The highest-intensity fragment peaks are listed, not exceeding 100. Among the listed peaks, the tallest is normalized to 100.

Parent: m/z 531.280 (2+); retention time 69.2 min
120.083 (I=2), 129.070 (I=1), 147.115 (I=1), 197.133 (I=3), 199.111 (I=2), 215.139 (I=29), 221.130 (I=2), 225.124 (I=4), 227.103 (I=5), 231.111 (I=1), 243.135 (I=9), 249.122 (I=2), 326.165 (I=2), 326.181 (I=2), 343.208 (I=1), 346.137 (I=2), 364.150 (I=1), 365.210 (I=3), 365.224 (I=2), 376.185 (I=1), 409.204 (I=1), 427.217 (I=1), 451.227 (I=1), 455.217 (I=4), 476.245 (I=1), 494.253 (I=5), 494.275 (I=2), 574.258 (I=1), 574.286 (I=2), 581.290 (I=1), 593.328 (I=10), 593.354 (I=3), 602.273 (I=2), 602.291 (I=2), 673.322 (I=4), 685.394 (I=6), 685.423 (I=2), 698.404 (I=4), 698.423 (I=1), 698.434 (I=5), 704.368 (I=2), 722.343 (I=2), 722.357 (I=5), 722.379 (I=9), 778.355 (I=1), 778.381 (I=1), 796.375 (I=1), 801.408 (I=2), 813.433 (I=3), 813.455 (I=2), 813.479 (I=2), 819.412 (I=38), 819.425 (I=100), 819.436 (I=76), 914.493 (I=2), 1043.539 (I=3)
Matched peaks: 819.425 -> y(7) | 215.139 -> a(2) | 593.328 -> y(5) | 722.379 -> y(6) | 243.135 -> b(2) | 227.103 -> internal PE | 494.253 -> y(4) | 455.217 -> internal PEVE | 673.322 -> internal PEVEFA | 225.124 -> b(2)-H2O | 120.083 -> imm. F | 365.224 -> y(3) | 199.111 -> internal PE-CO | 801.408 -> y(7)-H2O | 914.493 -> y(8)-H2O | 704.368 -> y(6)-H2O | 147.115 -> y(1) | 451.227 -> b(4)-H2O | 476.245 -> y(4)-H2O
Possible sequences:
- EIPEVEFAK: 99%
PTMs: none
Formula: C49H76N10O16
Calculated mass: 1060.5441 Da
Bond coverage: 6 of 8
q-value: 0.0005

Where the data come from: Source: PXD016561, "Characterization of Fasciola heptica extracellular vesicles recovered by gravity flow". The analysed material came from Fasciola hepatica. Proteins were digested with trypsin.